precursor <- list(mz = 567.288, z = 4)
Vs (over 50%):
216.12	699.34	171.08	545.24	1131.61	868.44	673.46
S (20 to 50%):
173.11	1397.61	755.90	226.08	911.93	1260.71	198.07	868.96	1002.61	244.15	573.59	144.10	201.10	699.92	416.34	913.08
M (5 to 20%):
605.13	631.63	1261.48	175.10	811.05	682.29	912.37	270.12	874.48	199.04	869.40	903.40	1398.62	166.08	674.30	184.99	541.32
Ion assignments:
175.10,y1 +R
416.34,y3 +QL
545.24,y4 +E
673.46,y5 +K
1002.61,y8 +ESL
1131.61,y9 +E
1260.71,y10 +E
1397.61,y11 +H
699.34,y11²⁺
755.90,y12²⁺ +L
868.44,y14²⁺ +PQ
911.93,y15²⁺ +S
244.15,b2 +[+57.0215]-SV
270.12,y2-H2O
811.05,y13-H2O²⁺
226.08,b2-H2O
216.12,a2
903.40,y15-H2O²⁺ or y15-NH3²⁺
674.30,y5 M+1
1398.62,y11 M+1
Peptide candidates:
* [+57.0215]-SVAESPQLHEEESLKEQLR - tentative

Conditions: The digest was prepared with trypsin. MS/MS fragmentation: HCD. The fragment scans are low resolution (about ±0.5 m/z).